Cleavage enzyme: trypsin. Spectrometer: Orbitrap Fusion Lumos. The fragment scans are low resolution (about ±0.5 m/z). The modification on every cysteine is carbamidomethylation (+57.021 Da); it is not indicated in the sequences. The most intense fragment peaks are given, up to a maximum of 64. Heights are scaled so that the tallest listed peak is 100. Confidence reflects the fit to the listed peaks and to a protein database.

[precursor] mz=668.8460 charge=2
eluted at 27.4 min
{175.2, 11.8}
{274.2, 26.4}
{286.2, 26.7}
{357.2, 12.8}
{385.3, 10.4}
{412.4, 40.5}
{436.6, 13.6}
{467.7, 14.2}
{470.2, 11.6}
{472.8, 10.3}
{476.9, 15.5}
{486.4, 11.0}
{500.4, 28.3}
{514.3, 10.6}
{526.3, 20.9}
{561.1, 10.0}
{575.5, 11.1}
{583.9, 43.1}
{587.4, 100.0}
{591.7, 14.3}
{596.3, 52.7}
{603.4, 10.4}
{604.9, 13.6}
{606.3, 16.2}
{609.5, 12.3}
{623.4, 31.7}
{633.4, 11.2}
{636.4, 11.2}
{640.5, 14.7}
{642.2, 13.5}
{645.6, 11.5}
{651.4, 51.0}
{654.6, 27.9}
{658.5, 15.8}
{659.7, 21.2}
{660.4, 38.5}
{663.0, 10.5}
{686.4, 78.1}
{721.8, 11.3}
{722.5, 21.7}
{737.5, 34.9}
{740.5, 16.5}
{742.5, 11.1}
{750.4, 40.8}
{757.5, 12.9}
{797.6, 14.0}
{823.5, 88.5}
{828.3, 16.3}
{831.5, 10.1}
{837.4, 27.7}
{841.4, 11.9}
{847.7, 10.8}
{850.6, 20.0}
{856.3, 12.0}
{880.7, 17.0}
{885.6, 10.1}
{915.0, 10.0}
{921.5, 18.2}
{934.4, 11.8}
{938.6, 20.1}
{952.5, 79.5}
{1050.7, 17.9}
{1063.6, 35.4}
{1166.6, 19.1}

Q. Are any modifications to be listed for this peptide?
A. No, none to report.

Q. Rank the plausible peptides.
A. GLDVEHVSPEVR
Match probability: 99%

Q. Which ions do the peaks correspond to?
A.
175.2,y1
274.2,y2
286.2,b3
357.2,a4
385.3,b4
412.4,y7++
476.9,y8++
486.4,a5
500.4,y4
514.3,b5
526.3,y9++
583.9,y10++
587.4,y5
640.5,y11++
651.4,b6
686.4,y6
750.4,b7
823.5,y7
837.4,b8
934.4,b9
952.5,y8
1063.6,b10
1166.6,y10

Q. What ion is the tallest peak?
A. m/z 587.4 is assigned as y5, that is, the last 5 residues (SPEVR), charge 1+.

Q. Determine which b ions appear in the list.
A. b3, b4, b5, b6, b7, b8, b9 and b10.

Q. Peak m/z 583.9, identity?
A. At m/z 583.9: y10++, corresponding to the last 10 residues (DVEHVSPEVR), charge 2+.